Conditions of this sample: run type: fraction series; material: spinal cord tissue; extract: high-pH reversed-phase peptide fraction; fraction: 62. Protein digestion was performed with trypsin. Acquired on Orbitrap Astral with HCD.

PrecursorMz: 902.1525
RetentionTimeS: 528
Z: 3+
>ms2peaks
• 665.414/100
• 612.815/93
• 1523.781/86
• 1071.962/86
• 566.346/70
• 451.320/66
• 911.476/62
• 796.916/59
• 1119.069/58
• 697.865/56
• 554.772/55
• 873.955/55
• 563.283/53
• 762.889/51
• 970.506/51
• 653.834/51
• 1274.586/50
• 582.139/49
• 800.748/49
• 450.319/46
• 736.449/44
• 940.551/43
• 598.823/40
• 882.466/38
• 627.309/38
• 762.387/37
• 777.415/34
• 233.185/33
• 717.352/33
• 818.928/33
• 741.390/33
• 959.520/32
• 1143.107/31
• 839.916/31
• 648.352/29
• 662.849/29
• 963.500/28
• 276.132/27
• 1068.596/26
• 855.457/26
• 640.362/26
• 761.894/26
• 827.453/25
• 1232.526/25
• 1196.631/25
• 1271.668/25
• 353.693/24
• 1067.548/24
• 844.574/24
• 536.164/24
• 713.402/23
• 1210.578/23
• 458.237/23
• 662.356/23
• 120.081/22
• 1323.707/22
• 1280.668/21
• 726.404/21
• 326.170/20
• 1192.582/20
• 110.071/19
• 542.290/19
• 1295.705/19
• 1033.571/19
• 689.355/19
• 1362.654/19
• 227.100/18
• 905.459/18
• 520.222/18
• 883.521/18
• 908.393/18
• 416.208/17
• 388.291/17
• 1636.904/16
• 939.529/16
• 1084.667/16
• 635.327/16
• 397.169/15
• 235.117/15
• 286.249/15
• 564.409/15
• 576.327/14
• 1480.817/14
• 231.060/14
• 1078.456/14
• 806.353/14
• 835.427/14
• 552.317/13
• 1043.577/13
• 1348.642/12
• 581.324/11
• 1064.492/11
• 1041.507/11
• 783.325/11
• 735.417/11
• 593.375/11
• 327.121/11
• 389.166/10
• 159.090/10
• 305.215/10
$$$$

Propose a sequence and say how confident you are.
[TMTpro]-DRHPEEGVVAELQGFAVDK[TMTpro] (99%)

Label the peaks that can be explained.
110.071 is immonium H; 120.081 is immonium F; 227.100 is internal PE; 235.117 is internal HP; 276.132 is internal GFA; 305.215 is whole tag; 451.320 is y1; 554.772 is b7-NH3^2+; 563.283 is b7^2+; 566.346 is y2; 612.815 is b8^2+; 653.834 is b9-NH3^2+; 662.356 is b9^2+; 665.414 is y3; 689.355 is b10-NH3^2+; 697.865 is b10^2+; 713.402 is b3; 736.449 is y4; 762.387 is b11^2+; 762.889 is b11^2+ 13C; 818.928 is b12^2+; 873.955 is b13-H2O^2+; 883.521 is y5; 911.476 is b14^2+; 940.551 is y6; 1068.596 is y7; 1119.069 is b18-NH3^2+; 1143.107 is y18^2+; 1295.705 is a9; 1323.707 is b9; 1480.817 is y11; 1523.781 is b11; 1636.904 is y13

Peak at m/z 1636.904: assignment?
The peak at m/z 1636.904 is y13: the last 13 residues (GVVAELQGFAVDK), charge 1+.

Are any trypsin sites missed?
The enzyme failed to cut after R2, giving a count of 1.